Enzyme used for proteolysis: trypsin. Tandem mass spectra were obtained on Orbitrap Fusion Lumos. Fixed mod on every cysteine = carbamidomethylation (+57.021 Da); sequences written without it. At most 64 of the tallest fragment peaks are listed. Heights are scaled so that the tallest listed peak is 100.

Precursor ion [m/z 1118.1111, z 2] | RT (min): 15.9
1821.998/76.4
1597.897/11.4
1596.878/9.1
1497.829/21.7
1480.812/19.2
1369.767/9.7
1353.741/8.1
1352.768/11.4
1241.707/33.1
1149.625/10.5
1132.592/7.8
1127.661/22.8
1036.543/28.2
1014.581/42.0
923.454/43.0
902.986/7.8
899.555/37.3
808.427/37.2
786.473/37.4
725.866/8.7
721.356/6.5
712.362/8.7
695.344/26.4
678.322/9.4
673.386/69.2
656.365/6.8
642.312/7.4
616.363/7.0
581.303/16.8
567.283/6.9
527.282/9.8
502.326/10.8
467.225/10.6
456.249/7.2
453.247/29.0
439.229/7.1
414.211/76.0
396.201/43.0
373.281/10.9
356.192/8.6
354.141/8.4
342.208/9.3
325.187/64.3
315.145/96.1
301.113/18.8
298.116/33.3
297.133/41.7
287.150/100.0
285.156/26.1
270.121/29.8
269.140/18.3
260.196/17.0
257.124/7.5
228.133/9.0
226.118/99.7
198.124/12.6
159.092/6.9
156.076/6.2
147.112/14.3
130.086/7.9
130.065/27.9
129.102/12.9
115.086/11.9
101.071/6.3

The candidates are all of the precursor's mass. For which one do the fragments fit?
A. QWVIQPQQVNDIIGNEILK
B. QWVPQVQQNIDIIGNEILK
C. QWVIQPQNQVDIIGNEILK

Which one? B, QWVPQVQQNIDIIGNEILK. Matches (b and y ions) = 12 for A, 17 for B and 13 for C.

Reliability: confident
Fragment matches: 101.071 a1 | 129.102 y1-H2O | 130.086 y1-NH3 | 147.112 y1 | 159.092 imm(W) | 198.124 int(PQ-CO) | 226.118 int(PQ) | 228.133 int(QV) | 257.124 int(QQ) | 260.196 y2 | 285.156 int(IGN) | 287.150 a2 | 297.133 b2-H2O | 298.116 b2-NH3 | 301.113 int(GNE) | 315.145 b2 | 325.187 int(VPQ) | 356.192 int(QVQ) | 373.281 y3 | 396.201 b3-H2O | 414.211 b3 | 453.247 int(PQVQ) | 502.326 y4 | 581.303 int(PQVQQ) | 616.363 y5 | 656.365 y6-NH3 | 673.386 y6 | 695.344 int(PQVQQN) | 721.356 b6-NH3 | 786.473 y7 | 899.555 y8 | 902.986 y16-NH3 2+ | 1014.581 y9 | 1127.661 y10 | 1241.707 y11 | 1369.767 y12 | 1480.812 y13-NH3 | 1497.829 y13 | 1596.878 y14 | 1821.998 y16